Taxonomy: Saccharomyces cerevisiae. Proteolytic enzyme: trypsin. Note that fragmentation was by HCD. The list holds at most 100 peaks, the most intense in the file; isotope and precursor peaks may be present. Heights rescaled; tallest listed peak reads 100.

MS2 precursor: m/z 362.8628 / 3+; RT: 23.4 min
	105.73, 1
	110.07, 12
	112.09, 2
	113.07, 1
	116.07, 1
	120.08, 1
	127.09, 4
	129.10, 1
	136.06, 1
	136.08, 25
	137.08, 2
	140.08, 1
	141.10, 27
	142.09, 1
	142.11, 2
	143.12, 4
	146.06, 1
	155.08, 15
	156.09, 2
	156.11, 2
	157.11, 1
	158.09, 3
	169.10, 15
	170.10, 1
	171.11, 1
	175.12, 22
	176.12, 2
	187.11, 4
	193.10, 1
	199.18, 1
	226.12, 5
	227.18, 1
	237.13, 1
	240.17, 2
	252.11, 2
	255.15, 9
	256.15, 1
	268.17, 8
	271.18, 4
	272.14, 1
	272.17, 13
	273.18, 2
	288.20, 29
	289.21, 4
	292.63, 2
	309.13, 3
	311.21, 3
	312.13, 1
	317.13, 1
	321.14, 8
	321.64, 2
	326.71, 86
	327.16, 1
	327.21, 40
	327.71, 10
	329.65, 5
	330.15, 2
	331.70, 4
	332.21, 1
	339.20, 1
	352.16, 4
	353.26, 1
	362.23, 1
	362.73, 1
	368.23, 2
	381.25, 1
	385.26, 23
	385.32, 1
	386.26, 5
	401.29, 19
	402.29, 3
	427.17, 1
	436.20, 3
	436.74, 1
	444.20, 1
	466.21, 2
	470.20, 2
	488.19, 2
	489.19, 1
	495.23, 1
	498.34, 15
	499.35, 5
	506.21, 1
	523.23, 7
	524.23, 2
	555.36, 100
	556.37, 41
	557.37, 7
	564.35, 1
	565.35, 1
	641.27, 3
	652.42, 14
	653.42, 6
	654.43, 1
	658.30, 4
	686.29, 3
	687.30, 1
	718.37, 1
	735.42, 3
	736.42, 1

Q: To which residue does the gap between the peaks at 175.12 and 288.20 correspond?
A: The separation is 113.08, consistent with leucine or isoleucine (L/I) at residue mass 113.08.

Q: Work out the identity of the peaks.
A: 110.07 imm(H), 112.09 imm(R-NH3), 136.08 imm(Y), 137.08 imm(Y) 13C, 157.11 y1-H2O, 158.09 y1-NH3, 175.12 y1, 176.12 y1 13C, 187.11 a2, 271.18 y2-NH3, 288.20 y2, 289.21 y2 13C, 309.13 int(HNG), 352.16 b3, 401.29 y3, 402.29 y3 13C, 436.74 y7²⁺, 466.21 b4, 495.23 a5, 506.21 b5-NH3, 523.23 b5, 524.23 b5 13C, 564.35 y4, 658.30 a6, 686.29 b6, 687.30 b6 13C, 735.42 y6, 736.42 y6 13C

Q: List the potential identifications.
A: DVHNGYILR, very strong

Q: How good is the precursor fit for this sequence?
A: Expected m/z 362.8612; deviation +4.4 ppm.

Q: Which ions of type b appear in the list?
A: b3, b4, b5 and b6.

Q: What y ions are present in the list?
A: y1, y2, y3, y4, y6 and y7.

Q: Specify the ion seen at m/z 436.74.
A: m/z 436.74, ion y7²⁺, the last 7 residues (HNGYILR), charge 2+.